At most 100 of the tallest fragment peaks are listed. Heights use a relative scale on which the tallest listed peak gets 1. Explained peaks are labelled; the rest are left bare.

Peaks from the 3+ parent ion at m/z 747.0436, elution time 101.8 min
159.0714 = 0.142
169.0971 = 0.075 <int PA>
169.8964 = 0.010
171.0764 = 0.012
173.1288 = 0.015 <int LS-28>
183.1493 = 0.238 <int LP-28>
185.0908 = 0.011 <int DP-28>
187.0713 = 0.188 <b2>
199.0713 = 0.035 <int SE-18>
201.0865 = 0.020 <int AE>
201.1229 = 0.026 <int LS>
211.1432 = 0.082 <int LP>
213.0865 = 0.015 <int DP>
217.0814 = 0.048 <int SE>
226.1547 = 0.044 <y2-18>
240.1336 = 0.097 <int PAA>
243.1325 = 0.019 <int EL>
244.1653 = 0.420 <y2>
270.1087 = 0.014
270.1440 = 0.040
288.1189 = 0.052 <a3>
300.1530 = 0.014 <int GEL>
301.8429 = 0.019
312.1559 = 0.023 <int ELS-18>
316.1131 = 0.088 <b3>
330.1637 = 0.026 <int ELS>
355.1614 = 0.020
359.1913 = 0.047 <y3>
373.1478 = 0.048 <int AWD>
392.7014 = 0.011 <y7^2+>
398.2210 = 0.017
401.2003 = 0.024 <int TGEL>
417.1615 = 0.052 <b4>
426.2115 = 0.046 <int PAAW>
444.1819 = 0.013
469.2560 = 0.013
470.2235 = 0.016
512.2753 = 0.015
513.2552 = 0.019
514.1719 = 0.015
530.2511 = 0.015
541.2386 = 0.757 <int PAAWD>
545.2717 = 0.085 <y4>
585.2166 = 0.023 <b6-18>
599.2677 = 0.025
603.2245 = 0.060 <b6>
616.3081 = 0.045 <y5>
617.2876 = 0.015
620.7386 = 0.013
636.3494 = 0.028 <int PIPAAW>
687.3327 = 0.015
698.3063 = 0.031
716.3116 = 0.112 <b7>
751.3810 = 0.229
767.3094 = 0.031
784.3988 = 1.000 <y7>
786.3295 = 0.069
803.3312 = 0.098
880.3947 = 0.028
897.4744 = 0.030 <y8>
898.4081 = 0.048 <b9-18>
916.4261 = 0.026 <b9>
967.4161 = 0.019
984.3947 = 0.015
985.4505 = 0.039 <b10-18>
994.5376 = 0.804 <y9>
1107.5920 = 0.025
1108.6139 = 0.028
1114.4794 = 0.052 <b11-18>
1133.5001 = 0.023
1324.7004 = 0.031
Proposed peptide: DAETGELSLSELPIPAAWDPK, confident, 99%
Mods: none
Formula: C100H155N23O35
Calculated mass: 2238.1056 Da
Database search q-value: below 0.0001
Protein: Beta-lactamase-related domain-containing protein (SMACR_05655, A0A8S8ZLG5)
Residues: 258-278
Organism: Sordaria macrospora

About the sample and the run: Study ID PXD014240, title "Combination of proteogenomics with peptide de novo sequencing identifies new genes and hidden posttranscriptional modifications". The biological source of the sample is Sordaria macrospora. Enzymatic digestion was performed using trypsin.